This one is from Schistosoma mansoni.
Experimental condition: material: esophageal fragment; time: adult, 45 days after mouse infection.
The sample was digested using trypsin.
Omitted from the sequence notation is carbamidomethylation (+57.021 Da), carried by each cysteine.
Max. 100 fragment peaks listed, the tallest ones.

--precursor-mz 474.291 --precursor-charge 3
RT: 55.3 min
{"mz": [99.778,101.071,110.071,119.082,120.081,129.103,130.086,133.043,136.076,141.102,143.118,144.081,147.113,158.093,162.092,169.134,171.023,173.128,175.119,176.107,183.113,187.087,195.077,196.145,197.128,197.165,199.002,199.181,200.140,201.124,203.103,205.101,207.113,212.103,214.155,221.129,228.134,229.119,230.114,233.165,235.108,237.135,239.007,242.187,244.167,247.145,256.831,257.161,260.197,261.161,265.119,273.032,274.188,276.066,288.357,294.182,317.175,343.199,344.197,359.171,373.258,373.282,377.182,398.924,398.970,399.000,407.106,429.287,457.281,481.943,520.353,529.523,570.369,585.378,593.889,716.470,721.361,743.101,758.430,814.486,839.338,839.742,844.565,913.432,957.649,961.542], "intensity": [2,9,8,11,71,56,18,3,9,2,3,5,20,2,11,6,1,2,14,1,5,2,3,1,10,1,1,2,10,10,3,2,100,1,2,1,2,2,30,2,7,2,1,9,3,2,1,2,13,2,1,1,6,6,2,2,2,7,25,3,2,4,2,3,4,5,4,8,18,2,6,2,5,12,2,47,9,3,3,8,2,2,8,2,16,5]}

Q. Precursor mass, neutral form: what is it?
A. (m/z − 1.00728) × 3 = 1419.851 Da.

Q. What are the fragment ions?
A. y1 = 147.11; y2 = 260.20; y3 = 373.28; y4 = 520.35; y6 = 716.47; y7 = 844.57; y8 = 957.65; b2 = 235.11; y1-H2O = 129.10; y1-NH3 = 130.09; y2-H2O = 242.19; b6-H2O^2 = 344.20; a2 = 207.11; int. PV-CO = 169.13; int. PV = 197.13; int. TQ-H2O = 212.10; int. TQ = 230.11; int. FI-CO = 233.17; int. VF = 247.15; int. FI = 261.16; int. TQL = 343.20; int. FTQ-H2O = 359.17; int. FTQ = 377.18; int. PVFI = 457.28; int. PVFII = 570.37; immonium Q = 101.07; immonium F = 120.08

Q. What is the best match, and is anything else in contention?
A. SFTQLKPVFIIK
Match confidence: high, 99%

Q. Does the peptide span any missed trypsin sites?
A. It has none.

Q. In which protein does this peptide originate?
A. PBPe domain-containing protein (A0A3Q0KG89), residues 139 to 150.

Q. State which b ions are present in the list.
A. b2.